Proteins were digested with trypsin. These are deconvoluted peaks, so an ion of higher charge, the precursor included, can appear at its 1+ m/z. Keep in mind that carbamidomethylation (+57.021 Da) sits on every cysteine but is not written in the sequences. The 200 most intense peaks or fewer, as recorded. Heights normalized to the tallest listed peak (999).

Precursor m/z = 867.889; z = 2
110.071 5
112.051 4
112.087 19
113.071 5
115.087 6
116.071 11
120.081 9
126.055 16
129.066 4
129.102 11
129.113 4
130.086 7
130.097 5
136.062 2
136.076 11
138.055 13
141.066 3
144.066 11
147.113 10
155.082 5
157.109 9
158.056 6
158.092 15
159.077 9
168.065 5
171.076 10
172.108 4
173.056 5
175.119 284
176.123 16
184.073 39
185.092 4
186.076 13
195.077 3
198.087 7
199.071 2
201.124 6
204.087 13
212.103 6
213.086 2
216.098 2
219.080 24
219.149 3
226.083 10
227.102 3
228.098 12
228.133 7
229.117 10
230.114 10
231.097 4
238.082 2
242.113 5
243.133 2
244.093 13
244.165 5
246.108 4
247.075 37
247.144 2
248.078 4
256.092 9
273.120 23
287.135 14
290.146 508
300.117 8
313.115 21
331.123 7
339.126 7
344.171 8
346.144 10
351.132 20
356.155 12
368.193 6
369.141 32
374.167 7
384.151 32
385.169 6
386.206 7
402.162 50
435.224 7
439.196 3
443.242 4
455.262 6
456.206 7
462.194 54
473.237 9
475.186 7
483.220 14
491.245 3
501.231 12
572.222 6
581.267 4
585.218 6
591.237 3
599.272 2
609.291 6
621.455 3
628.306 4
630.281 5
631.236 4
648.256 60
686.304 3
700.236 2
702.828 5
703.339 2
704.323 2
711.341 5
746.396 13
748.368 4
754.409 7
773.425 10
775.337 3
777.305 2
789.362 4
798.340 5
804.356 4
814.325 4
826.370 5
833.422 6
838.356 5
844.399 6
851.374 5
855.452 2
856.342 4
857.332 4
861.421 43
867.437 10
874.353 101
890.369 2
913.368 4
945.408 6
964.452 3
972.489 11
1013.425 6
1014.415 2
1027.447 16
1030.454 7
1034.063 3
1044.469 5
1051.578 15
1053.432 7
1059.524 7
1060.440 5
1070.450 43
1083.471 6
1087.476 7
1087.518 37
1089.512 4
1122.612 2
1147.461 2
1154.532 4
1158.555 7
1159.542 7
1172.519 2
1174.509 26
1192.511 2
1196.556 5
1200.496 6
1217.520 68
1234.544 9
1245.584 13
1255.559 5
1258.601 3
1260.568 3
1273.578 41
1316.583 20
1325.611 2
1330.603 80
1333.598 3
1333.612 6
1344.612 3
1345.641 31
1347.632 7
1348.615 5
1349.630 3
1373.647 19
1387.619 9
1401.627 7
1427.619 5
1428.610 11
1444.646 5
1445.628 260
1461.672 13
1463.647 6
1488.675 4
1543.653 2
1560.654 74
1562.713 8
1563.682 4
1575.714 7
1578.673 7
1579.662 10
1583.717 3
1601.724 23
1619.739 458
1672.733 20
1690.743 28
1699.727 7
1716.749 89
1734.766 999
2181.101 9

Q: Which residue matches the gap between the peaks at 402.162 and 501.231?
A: The gap equals 99.069 and corresponds to valine (V), which has a residue mass of 99.068.

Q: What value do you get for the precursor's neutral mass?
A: In daltons, 1733.763, from (m/z − 1.00728) × 2.

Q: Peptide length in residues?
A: Its length is 17 residues.

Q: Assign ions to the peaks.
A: y1 +R at 175.119, y2 +D at 290.146, y4 +GD at 462.194, y5 +E at 591.237, y6 +G at 648.256, y7 +E at 777.305, y8 +P at 874.353, y9 +R at 1030.454, y10 +G at 1087.476, y11 +F at 1234.544, y12 +V at 1333.612, y13^2+ +A at 702.828, y14 +G at 1461.672, y15 +T at 1562.713, y16 +G at 1619.739, b2 +DG at 173.056, b4 +TG at 331.123, b5 +A at 402.162, b6 +V at 501.231, b9 +FGR at 861.421, b11 +PE at 1087.518, b13 +GE at 1273.578, b14 +G at 1330.603, b15 +D at 1445.628, b16 +D at 1560.654, y1-18 at 157.109, y1-17 at 158.092, y2-17 at 273.120, y6-17 at 631.236, y8-18 at 856.342, y8-17 at 857.332, y9-17 at 1013.425, y10-17 at 1070.450, y11-17 at 1217.520, y12-17 at 1316.583, y13-17 at 1387.619, y14-17 at 1444.646, y16-18 at 1601.724, b3-18 at 256.092, b4-18 at 313.115, b5-18 at 384.151, b6-18 at 483.220, b9-17 at 844.399, b13-18 at 1255.559, b15-18 at 1427.619, b15-17 at 1428.610, a3 at 246.108, a5 at 374.167, a6 at 473.237, a9 at 833.422, a11 at 1059.524, a13 at 1245.584, precursor at 1734.766, int(GA) at 129.066, int(GT-18) at 141.066, int(GT) at 159.077, int(GTG-18) at 198.087, int(TGA-18) at 212.103, int(GTG) at 216.098, int(VF-28) at 219.149, int(GEG-18) at 226.083, int(PE) at 227.102, int(GAV) at 228.133, int(TGA) at 230.114, int(GEG) at 244.093, int(VF) at 247.144, int(GTGA) at 287.135, int(PEGEGD) at 585.218, immonium R-17 at 112.087, immonium F at 120.081, immonium R at 129.113, y1 isotope at 176.123

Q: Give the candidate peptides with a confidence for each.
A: DGTGAVFGRPEGEGDDR
Confidence: near certain
Close rivals: nothing close

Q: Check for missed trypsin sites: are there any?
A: No missed cleavages.

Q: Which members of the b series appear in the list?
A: b2, b4, b5, b6, b9, b11, b13, b14, b15 and b16.

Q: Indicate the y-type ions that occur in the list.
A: y1, y2, y4, y5, y6, y7, y8, y9, y10, y11, y12, y13, y14, y15 and y16.

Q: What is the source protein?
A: DNA-binding protein SATB (LOC126910629, A0A9R0DTB9, Spodoptera frugiperda), residues 16 to 32.